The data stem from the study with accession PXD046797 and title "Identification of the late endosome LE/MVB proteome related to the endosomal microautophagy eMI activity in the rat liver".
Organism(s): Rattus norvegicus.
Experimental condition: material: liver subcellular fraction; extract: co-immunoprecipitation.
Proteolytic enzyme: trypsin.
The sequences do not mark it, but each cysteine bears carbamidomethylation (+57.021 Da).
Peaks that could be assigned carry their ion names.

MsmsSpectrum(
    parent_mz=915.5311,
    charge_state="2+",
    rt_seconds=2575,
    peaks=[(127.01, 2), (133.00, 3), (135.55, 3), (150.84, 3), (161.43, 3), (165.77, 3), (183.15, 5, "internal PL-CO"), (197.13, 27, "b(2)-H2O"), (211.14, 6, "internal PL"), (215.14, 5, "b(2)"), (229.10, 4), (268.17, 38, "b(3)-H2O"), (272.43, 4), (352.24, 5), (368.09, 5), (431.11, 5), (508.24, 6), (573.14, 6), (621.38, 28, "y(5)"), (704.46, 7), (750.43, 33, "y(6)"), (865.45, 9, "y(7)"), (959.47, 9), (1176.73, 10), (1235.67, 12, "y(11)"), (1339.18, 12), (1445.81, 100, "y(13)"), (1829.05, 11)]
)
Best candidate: LTAVPLSALVDEPVHIR (0.90)
Modified residues: none
Calculated monoisotopic mass: 1829.0411 Da
Precursor error: +3.6 ppm
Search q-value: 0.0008
Residues the ladder does not order: L1-T2, A3-V4, P5-L6, S7-V10, P13-R17